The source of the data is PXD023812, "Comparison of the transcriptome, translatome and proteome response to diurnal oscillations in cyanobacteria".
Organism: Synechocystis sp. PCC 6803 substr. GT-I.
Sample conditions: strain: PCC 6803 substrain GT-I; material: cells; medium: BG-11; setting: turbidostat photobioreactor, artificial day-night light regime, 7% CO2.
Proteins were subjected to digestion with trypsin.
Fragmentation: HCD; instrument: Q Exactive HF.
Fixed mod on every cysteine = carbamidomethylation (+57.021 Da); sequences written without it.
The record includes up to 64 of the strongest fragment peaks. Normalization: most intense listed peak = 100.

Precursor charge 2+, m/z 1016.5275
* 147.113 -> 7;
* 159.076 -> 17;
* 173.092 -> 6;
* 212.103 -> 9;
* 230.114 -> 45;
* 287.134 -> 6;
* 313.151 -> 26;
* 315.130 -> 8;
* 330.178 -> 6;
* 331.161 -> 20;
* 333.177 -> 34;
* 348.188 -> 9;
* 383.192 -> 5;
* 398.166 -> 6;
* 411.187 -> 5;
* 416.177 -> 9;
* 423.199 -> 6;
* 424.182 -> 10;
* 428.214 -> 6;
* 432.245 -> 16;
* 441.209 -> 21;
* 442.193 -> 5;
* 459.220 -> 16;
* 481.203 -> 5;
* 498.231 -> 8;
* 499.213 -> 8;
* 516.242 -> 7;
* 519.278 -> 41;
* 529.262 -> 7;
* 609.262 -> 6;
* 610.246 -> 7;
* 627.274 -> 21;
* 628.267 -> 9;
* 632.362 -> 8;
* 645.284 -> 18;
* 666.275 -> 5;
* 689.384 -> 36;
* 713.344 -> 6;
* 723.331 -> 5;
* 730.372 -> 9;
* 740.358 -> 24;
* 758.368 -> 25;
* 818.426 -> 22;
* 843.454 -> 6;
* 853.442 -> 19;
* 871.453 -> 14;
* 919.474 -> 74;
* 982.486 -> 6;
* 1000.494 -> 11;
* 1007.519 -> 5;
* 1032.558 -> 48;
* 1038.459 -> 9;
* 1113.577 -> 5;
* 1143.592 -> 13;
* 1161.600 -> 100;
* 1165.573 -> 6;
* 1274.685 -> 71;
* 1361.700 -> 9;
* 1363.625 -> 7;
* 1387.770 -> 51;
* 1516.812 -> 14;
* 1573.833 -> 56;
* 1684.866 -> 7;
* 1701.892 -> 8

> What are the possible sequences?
{"TGATQGELIEITEGLSVGEK": "very high, 99%"}

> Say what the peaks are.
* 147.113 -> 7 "y1";
* 159.076 -> 17 "b2";
* 173.092 -> 6 "int. AT";
* 212.103 -> 9 "b3-H2O";
* 230.114 -> 45 "b3";
* 287.134 -> 6 "int. TQG";
* 313.151 -> 26 "b4-H2O";
* 315.130 -> 8 "int. QGE";
* 330.178 -> 6 "?";
* 331.161 -> 20 "b4";
* 333.177 -> 34 "y3";
* 348.188 -> 9 "?";
* 383.192 -> 5 "?";
* 398.166 -> 6 "?";
* 411.187 -> 5 "?";
* 416.177 -> 9 "int. TQGE";
* 423.199 -> 6 "?";
* 424.182 -> 10 "?";
* 428.214 -> 6 "int. QGEL";
* 432.245 -> 16 "y4";
* 441.209 -> 21 "b5-H2O";
* 442.193 -> 5 "b5-NH3";
* 459.220 -> 16 "b5";
* 481.203 -> 5 "?";
* 498.231 -> 8 "b6-H2O";
* 499.213 -> 8 "b6-NH3";
* 516.242 -> 7 "b6";
* 519.278 -> 41 "y5";
* 529.262 -> 7 "?";
* 609.262 -> 6 "?";
* 610.246 -> 7 "?";
* 627.274 -> 21 "b7-H2O";
* 628.267 -> 9 "?";
* 632.362 -> 8 "y6";
* 645.284 -> 18 "b7";
* 666.275 -> 5 "?";
* 689.384 -> 36 "y7";
* 713.344 -> 6 "?";
* 723.331 -> 5 "?";
* 730.372 -> 9 "a8";
* 740.358 -> 24 "b8-H2O";
* 758.368 -> 25 "b8";
* 818.426 -> 22 "y8";
* 843.454 -> 6 "a9";
* 853.442 -> 19 "b9-H2O";
* 871.453 -> 14 "b9";
* 919.474 -> 74 "y9";
* 982.486 -> 6 "b10-H2O";
* 1000.494 -> 11 "b10";
* 1007.519 -> 5 "parent-H2O 2+";
* 1032.558 -> 48 "y10";
* 1038.459 -> 9 "?";
* 1113.577 -> 5 "b11";
* 1143.592 -> 13 "y11-H2O";
* 1161.600 -> 100 "y11";
* 1165.573 -> 6 "?";
* 1274.685 -> 71 "y12";
* 1361.700 -> 9 "?";
* 1363.625 -> 7 "?";
* 1387.770 -> 51 "y13";
* 1516.812 -> 14 "y14";
* 1573.833 -> 56 "y15";
* 1684.866 -> 7 "y16-NH3";
* 1701.892 -> 8 "y16"

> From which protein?
Slr0793 protein (slr0793, Q55934), residues 101 to 120.

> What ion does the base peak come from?
The peak at m/z 1161.600 is y11: the last 11 residues (EITEGLSVGEK), charge 1+.